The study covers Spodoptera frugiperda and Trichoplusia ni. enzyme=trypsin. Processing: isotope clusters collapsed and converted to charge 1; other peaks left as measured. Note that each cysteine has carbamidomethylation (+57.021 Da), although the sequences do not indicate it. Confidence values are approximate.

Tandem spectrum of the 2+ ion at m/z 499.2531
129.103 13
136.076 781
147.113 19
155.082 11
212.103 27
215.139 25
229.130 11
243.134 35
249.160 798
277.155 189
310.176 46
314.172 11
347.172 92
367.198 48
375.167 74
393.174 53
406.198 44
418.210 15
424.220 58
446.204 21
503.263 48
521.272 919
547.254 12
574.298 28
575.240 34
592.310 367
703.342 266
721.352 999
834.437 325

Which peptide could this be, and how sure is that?
YLEAPGGYK (99%)

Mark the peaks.
129.10 y1-18
136.08 immonium Y
147.11 y1
155.08 PG internal
212.10 PGG internal
215.14 LE-28 internal
243.13 LE internal
249.16 a2
277.16 b2
310.18 y2
314.17 LEA internal
367.20 y3
375.17 PGGY internal
406.20 b3
424.22 y4
521.27 y5
592.31 y6
703.34 y7-18
721.35 y7
834.44 y8

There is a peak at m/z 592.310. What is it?
m/z 592.310 represents y6, namely the last 6 residues (APGGYK), charge 1+.